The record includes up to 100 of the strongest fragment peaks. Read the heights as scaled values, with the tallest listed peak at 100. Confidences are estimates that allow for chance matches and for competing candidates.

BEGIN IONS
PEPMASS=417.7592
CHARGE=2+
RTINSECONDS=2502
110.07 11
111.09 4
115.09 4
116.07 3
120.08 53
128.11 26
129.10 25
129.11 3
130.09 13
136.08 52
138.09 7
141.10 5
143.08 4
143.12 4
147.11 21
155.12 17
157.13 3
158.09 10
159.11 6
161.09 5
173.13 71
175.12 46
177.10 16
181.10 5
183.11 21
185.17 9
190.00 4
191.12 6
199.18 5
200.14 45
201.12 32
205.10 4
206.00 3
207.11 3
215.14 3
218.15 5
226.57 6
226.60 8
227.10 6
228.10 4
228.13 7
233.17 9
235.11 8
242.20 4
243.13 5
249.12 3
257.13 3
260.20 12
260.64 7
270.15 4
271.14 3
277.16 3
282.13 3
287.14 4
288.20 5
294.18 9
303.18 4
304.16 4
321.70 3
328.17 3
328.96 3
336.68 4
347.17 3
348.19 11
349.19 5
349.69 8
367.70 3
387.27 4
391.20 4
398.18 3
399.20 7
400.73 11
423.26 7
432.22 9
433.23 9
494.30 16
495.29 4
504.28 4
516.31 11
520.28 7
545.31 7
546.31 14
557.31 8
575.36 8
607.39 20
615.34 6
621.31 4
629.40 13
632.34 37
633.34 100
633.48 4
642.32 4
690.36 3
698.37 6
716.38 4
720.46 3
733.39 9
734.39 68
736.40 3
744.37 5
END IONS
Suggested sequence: NLLAYLK
Certainty: good
Next best: NLLAYIK [speculative]
The sequence fits with Ile and with Leu.
Modified residues: none; Molecular formula: C40H67N9O10; Calculated mass: 833.5011 Da; Precursor error: +3.3 ppm; Share of listed intensity explained: 20%; Bonds covered: 5 of 6; Measured neutral mass: 833.504 Da; Residues the ladder does not order: N1-L2
Assignments for the leading candidate: y1-H2O at 129.10 | y1-NH3 at 130.09 | imm Y at 136.08 | y1 at 147.11 | a2 at 200.14 | b2 at 228.13 | y2 at 260.20 | y3 at 423.26 | y4 at 494.30 | b5-H2O at 557.31 | y5 at 607.39

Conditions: The sample under study is from Arabidopsis thaliana. Sample conditions: strain: Col-0; genotype: wild type; treatment: 15N metabolic labelling. The digestion used trypsin. Instrument = Orbitrap Exploris 240; fragmentation = HCD.